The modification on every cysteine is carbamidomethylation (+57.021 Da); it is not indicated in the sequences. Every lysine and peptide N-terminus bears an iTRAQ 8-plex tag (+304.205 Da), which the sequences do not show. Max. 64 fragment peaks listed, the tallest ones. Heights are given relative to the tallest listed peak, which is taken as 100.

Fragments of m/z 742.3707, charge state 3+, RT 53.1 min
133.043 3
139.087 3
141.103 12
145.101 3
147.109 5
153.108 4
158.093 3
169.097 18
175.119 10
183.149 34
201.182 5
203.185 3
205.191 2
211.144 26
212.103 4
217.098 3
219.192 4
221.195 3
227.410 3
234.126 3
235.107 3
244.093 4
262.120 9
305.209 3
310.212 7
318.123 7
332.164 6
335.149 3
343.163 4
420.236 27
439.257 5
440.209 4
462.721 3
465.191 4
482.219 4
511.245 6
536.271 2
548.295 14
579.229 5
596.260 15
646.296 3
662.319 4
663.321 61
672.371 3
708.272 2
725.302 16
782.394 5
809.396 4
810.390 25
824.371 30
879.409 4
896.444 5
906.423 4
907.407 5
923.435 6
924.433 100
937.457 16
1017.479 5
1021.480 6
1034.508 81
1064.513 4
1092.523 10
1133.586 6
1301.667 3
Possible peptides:
1) DQDFNPAVPLVENFCR 99%
Modified residues: only the fixed ones
Formula: C91[13C]7H149N26[15N]O30S
Calculated monoisotopic mass: 2224.0890 Da
Precursor error: +0.6 ppm
Cleavages seen: 15 of 15
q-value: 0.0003
Source protein: Prothrombin (F2, A0A452FX21)
Taxon: Capra hircus
Residues whose order the peaks leave open: none
Fragment ions:
133.043,imm(C(cam))
141.103,PA-CO internal
158.093,y1-NH3
169.097,PA internal
175.119,y1
183.149,PL-CO internal
211.144,PL internal
212.103,NP internal
234.126,FN-CO internal
244.093,QD internal
262.120,FN internal
310.212,VPL internal
318.123,y2-NH3
335.149,y2
343.163,VEN internal
420.236,b1
439.257,PLVE internal
465.191,y3-NH3
482.219,y3
548.295,b2
579.229,y4-NH3
596.260,y4
646.296,b3-NH3
663.321,b3
708.272,y5-NH3
725.302,y5
782.394,a4
810.390,b4
824.371,y6
896.444,a5
906.423,b5-H2O
907.407,b5-NH3
924.433,b5
937.457,y7
1017.479,y8-NH3
1021.480,b6
1034.508,y8
1092.523,b7
1133.586,y9
1301.667,y11

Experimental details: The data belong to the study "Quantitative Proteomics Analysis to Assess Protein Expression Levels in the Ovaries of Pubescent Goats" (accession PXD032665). This sample is of Capra hircus origin. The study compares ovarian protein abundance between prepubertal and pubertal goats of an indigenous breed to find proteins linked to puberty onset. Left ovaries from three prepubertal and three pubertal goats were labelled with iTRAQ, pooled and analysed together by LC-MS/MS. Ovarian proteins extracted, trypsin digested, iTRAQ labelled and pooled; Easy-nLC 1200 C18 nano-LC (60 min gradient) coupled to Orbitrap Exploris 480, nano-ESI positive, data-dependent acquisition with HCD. Sample details: strain: Anhui white goat; material: ovary; itraq mix: prepubertal and pubertal ovaries. The proteins had been digested by trypsin.